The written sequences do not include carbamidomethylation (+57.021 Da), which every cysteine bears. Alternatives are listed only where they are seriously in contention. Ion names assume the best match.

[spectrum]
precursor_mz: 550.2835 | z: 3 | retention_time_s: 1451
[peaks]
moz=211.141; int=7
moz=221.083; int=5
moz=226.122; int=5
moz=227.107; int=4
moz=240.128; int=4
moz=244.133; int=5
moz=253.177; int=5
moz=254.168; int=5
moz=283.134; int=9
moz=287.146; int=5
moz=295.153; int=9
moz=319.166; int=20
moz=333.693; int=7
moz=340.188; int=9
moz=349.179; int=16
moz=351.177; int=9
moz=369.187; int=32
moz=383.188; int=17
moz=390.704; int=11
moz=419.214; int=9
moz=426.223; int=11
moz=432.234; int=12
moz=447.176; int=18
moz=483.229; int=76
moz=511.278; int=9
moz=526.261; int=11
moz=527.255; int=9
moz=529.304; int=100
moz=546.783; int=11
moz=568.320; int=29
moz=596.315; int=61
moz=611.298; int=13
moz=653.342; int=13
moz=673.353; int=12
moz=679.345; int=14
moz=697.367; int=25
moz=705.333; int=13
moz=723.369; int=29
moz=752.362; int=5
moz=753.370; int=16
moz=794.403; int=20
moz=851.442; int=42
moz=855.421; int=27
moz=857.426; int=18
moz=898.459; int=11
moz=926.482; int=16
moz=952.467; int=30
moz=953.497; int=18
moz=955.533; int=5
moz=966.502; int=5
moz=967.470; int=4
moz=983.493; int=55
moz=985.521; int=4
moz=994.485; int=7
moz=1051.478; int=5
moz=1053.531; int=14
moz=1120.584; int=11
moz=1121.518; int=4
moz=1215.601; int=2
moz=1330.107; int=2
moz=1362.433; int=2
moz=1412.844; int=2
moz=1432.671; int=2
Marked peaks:
m/z 319.166: y3+ +GDK
m/z 529.304: y5+ +PI
m/z 723.369: y7+ +GH
m/z 794.403: y8+ +A
m/z 851.442: y9+ +G
m/z 426.223: y9++
m/z 952.467: y10+ +T
m/z 1053.531: y11+ +T
m/z 369.187: b3+ +RPD
m/z 483.229: b4+ +N
m/z 596.315: b5+ +L
m/z 697.367: b6+ +T
m/z 349.179: b6++
m/z 855.421: b8+ +TG
m/z 926.482: b9+ +A
m/z 983.493: b10+ +G
m/z 244.133: y2-H2O+
m/z 511.278: y5-H2O+
m/z 351.177: b3-H2O+
m/z 679.345: b6-H2O+
m/z 390.704: b7-H2O++
m/z 419.214: b8-H2O++
m/z 568.320: a5+
Top candidate: RPDNLTTGAGHPIGDK
Confidence in the match: confident
Modified residues: none
Calculated monoisotopic mass: 1647.8329 Da
Matched intensity: 67%
Cleavages seen: 10 of 15
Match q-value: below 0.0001
Measured neutral mass: 1647.829 Da
Residues whose order the peaks leave open: R1-D3, P12-I13, G14-K16

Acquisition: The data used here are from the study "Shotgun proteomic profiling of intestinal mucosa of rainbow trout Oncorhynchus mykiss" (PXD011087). This sample is of Oncorhynchus mykiss origin. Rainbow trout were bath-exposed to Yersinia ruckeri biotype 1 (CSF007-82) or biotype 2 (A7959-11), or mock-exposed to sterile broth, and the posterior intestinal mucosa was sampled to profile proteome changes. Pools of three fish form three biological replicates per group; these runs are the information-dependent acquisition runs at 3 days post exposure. Experimental condition: material: posterior intestinal mucosa; treatment: Yersinia ruckeri biotype 2 (A7959-11) bath exposure; time: 3 days post exposure; extract: FASP tryptic digest. Cleavage enzyme: trypsin. For these measurements the instrument was TripleTOF 5600.